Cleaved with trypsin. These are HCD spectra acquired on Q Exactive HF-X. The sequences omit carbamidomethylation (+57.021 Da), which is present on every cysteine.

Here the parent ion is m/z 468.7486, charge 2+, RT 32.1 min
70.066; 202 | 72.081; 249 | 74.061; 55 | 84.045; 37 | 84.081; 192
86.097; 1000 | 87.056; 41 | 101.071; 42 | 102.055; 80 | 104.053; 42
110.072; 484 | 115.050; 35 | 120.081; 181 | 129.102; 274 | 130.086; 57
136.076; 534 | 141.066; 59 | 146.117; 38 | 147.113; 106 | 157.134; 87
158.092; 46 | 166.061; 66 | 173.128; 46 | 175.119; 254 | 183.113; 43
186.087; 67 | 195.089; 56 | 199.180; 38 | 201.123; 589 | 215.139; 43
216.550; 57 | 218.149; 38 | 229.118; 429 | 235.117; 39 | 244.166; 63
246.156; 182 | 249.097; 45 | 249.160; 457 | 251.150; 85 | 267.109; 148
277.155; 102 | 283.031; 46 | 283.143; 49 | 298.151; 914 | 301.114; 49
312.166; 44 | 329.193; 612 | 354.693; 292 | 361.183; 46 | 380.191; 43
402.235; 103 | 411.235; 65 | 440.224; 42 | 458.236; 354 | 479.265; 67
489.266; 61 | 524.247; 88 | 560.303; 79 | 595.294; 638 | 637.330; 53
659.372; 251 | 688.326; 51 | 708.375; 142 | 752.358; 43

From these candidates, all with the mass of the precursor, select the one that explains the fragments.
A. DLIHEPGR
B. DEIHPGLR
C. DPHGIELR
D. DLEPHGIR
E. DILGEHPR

Option A, DLIHEPGR. b and y ions with a match: 10 for A, 2 for B, 2 for C, 5 for D and 7 for E.

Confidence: 99%
What each peak is: imm P = 70.066; imm E-H2O = 84.045; imm L/I = 86.097; imm E = 102.055; imm H = 110.072; y1-NH3 = 158.092; y1 = 175.119; a2 = 201.123; b2 = 229.118; HE-H2O internal = 249.097; IH internal = 251.150; HE internal = 267.109; y5++ = 298.151; y3-NH3 = 312.166; y3 = 329.193; y6++ = 354.693; IHE internal = 380.191; y7++ = 411.235; y4-H2O = 440.224; y4 = 458.236; b4 = 479.265; y5 = 595.294; y6 = 708.375
Probable second peptide in the scan: YIVASPSAK, 2+, precursor 468.26. Ions: y1 = 147.113; y2 = 218.149; b2 = 277.155; y4 = 402.235; y5 = 489.266; y6 = 560.303; y7 = 659.372